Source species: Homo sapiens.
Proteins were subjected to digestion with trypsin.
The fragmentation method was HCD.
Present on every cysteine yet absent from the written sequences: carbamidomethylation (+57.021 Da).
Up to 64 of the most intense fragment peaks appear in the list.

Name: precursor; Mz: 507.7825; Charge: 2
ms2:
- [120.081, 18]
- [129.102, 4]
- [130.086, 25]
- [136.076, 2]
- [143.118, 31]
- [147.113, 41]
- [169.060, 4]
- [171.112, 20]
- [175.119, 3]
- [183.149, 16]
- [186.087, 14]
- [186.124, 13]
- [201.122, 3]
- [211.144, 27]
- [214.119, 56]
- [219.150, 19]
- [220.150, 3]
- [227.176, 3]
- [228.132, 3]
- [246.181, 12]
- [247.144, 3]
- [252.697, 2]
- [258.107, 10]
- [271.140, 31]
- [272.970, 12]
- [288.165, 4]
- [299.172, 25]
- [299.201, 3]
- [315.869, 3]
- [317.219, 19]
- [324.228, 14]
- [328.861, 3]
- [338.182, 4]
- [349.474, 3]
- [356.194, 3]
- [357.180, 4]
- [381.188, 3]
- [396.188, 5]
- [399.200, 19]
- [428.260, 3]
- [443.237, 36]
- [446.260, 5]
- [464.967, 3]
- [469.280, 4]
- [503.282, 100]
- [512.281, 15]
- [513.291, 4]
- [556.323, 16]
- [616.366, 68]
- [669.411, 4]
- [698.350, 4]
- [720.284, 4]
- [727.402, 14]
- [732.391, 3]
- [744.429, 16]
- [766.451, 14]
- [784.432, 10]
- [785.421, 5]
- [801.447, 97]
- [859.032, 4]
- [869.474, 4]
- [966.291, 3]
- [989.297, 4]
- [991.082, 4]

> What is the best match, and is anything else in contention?
[Carbamyl]-GLGQLGEAVK
Match confidence: very high

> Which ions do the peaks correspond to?
m/z 147.113: y1
m/z 246.181: y2
m/z 317.219: y3
m/z 446.260: y4
m/z 503.282: y5
m/z 616.366: y6
m/z 744.429: y7
m/z 801.447: y8
m/z 214.119: b2
m/z 271.140: b3
m/z 399.200: b4
m/z 512.281: b5
m/z 698.350: b7
m/z 129.102: y1-H2O
m/z 130.086: y1-NH3
m/z 727.402: y7-NH3
m/z 381.188: b4-H2O
m/z 186.124: a2
m/z 143.118: internal-LG-CO
m/z 171.112: internal-LG
m/z 186.087: internal-GQ
m/z 258.107: internal-GEA
m/z 299.172: internal-LGQ
m/z 356.194: internal-GQLG

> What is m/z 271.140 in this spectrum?
m/z 271.140 is labelled b3, which refers to the first 3 residues (GLG), charge 1+.

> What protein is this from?
Soluble scavenger receptor cysteine-rich domain-containing protein SSC5D (SSC5D, A1L4H1), residues 1534 to 1543.

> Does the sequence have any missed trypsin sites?
No.